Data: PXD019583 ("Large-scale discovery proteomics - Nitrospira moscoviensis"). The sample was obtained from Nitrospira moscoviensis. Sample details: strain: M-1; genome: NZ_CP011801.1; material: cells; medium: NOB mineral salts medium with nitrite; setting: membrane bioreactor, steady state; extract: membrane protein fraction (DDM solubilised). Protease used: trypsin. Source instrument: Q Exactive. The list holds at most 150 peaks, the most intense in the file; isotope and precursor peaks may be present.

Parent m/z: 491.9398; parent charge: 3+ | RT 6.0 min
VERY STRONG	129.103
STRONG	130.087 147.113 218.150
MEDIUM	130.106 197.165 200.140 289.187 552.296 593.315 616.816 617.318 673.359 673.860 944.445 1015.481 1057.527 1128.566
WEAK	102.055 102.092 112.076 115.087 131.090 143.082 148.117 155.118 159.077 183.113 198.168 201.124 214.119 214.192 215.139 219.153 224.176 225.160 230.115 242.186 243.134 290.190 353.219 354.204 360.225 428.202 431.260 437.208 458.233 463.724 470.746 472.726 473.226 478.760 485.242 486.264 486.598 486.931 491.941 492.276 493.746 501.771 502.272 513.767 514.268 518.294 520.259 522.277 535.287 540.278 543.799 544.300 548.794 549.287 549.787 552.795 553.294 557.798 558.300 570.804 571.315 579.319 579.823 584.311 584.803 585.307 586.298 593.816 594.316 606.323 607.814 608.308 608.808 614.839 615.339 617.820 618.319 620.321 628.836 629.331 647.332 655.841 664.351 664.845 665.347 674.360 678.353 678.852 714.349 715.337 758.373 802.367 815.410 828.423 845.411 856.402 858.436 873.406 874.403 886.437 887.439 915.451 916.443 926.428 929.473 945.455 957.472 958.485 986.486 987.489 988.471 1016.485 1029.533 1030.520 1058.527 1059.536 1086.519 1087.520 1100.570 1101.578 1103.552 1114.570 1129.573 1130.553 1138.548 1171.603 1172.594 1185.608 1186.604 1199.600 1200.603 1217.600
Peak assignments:
- 102.055: Imm-E
- 115.087: internal AA-CO
- 129.103: y1-H2O
- 130.087: y1-NH3
- 130.106: y1-H2O iso1
- 131.090: y1-NH3 iso1
- 143.082: internal AA
- 147.113: y1
- 148.117: y1 iso1
- 159.077: internal SA
- 200.140: y2-H2O
- 201.124: y2-NH3
- 214.119: internal AAA
- 214.192: a2
- 215.139: internal LE-CO
- 218.150: y2
- 219.153: y2 iso1
- 224.176: b2-H2O
- 225.160: b2-NH3
- 230.115: internal SAA
- 242.186: b2
- 243.134: internal LE
- 289.187: y3
- 290.190: y3 iso1
- 353.219: b3-H2O
- 354.204: b3-NH3
- 360.225: y4
- 431.260: y5
- 458.233: internal ETAR
- 478.760: b8++
- 486.264: precursor-NH3+++
- 486.598: precursor-NH3+++ iso1
- 486.931: precursor-NH3+++ iso2
- 491.941: precursor+++
- 492.276: precursor+++ iso1
- 501.771: y10++
- 502.272: y10++ iso1
- 513.767: b9-NH3++
- 514.268: b9-NH3++ iso1
- 518.294: y6
- 522.277: b9++
- 548.794: b10-H2O++
- 549.287: b10-NH3++
- 549.787: b10-NH3++ iso1
- 552.296: y11++
- 552.795: y11++ iso1
- 553.294: y11++ iso2
- 557.798: b10++
- 558.300: b10++ iso1
- 584.311: b11-H2O++
- 584.803: b11-NH3++
- 585.307: b11-NH3++ iso1
- 593.315: b11++
- 593.816: b11++ iso1
- 594.316: b11++ iso2
- 607.814: y12-H2O++
- 608.308: y12-NH3++
- 608.808: y12-NH3++ iso1
- 616.816: y12++
- 617.318: y12++ iso1
- 617.820: y12++ iso2
- 618.319: y12++ iso3
- 620.321: b12-NH3++
- 628.836: b12++
- 647.332: y7
- 655.841: b13-NH3++
- 664.351: b13++
- 673.359: y13++
- 673.860: y13++ iso1
- 674.360: y13++ iso2
- 758.373: y8-NH3
Candidate sequences:
* KLETARQESAAAAK (confident, 99%)
Mods: none
Calculated monoisotopic mass: 1472.7947 Da
Precursor mass error: +1.9 ppm
Bond coverage: 11 of 13
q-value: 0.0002
Organism: Nitrospira moscoviensis
Observed mass: 1472.798 Da
Order not fixed by the main ion series: A5-Q7